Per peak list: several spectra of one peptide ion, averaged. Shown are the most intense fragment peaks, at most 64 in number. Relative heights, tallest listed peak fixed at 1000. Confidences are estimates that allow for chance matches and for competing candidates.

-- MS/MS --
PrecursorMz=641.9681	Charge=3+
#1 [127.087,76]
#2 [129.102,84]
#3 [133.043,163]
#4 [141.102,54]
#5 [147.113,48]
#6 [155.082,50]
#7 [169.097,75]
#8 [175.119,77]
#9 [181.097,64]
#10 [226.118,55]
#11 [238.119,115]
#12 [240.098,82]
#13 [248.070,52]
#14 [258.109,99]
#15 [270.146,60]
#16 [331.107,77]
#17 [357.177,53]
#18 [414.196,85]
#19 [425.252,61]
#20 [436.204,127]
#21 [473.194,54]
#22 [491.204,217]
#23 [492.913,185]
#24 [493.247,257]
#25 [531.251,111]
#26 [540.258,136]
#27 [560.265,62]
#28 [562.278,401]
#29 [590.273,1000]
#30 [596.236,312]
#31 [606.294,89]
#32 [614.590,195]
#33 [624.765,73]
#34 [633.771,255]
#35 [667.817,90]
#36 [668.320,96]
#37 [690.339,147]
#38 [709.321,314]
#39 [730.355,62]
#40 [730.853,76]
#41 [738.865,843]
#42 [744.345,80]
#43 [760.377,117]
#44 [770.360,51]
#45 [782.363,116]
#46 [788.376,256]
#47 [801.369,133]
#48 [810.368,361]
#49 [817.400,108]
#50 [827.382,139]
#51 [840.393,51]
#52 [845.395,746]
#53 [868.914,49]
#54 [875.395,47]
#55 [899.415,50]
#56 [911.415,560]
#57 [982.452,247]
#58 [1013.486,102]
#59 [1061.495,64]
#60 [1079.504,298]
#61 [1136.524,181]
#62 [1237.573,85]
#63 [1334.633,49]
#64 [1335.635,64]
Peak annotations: 147.11 (y1), 436.20 (y4), 596.24 (y5), 709.32 (y6), 810.37 (y7), 911.42 (y8), 982.45 (y9), 1079.50 (y10), 540.26 (y10²⁺), 1136.52 (y11), 1237.57 (y12), 1334.63 (y13), 667.82 (y13²⁺), 491.20 (b4), 590.27 (b5), 788.38 (b7), 845.40 (b8), 1013.49 (b10), 129.10 (y1-H2O), 1061.50 (y10-H2O), 531.25 (y10-H2O²⁺), 875.40 (y17-H2O²⁺), 473.19 (b4-H2O), 770.36 (b7-H2O), 827.38 (b8-H2O), 414.20 (b8-H2O²⁺), 562.28 (a5), 760.38 (a7), 817.40 (a8), 127.09 (int. GP-CO), 141.10 (int. PA-CO), 155.08 (int. GP), 169.10 (int. PA), 226.12 (int. GPA), 248.07 (int. SC(cam)), 270.15 (int. PAT), 133.04 (immonium C(cam)), 668.32 (y13²⁺ iso1), 1335.64 (y13 iso1)
Proposed sequence: RSC(cam)SVPTGPATTIC(cam)SSDK
Match probability: 0.99
Theoretical neutral mass: 1922.8826 Da
Backbone bonds with an ion: 12 of 17
Source protein: Keratin-associated protein 3-2 (KRTAP3-2, Q9BYR7)
Order not fixed by the main ion series: R1-S4, S15-D17

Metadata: The sample comes from Homo sapiens. The technique used to fragment the peptides was HCD.